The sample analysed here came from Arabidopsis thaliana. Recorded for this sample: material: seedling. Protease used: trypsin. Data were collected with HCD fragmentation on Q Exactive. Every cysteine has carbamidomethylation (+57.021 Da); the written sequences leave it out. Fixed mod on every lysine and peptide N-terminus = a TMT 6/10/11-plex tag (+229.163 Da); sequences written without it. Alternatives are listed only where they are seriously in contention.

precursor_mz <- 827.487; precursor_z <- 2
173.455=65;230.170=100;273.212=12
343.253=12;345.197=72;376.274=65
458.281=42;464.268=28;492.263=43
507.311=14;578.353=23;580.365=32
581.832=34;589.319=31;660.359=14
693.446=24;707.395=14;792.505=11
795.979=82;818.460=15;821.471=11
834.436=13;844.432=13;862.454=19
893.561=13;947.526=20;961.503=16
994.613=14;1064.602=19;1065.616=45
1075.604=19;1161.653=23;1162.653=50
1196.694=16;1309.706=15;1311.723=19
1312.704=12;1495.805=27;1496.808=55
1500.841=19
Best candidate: IDMATTVLGFK, very high
Molecular formula: C70[13C]8H130N14[15N]2O20S; Calculated monoisotopic mass: 1652.9577 Da; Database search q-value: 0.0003
Fragment annotation:
230.170: intact tag
376.274: y1
458.281: b2
580.365: y3
589.319: b3
693.446: y4
1311.723: y10
862.454: b6
1196.694: y9
994.613: y7
660.359: b4
893.561: y6
844.432: b6-H2O
343.253: b1
792.505: y5